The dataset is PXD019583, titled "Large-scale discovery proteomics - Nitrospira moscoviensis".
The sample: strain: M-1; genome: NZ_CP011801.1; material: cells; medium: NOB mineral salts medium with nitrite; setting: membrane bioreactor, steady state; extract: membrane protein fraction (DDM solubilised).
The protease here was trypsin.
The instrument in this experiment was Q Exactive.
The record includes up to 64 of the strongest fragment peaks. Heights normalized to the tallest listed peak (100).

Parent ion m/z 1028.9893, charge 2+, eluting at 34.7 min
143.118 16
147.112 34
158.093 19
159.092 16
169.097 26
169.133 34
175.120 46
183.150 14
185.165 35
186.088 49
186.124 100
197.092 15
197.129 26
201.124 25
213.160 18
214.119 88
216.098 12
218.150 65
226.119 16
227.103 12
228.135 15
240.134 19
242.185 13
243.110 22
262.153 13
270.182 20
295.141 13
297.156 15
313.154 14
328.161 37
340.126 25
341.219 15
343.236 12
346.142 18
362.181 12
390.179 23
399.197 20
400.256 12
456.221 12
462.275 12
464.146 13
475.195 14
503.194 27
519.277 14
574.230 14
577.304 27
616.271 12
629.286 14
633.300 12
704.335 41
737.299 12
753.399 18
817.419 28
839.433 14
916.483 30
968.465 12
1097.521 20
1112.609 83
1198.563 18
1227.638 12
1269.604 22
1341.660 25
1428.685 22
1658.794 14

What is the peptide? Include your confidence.
1. NVNAGFNAATEEYVDMIKA (99%)

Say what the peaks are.
186.12 a2, 214.12 b2, 218.15 y2, 328.16 b3, 577.30 y5, 201.12 y2-NH3, 390.18 int(NAGF), 1269.60 y11, 243.11 int(NAG), 1097.52 y9, 399.20 b4, 1198.56 y10, 346.14 int(VDM), 197.09 b2-NH3, 839.43 y7, 456.22 b5, 462.28 y4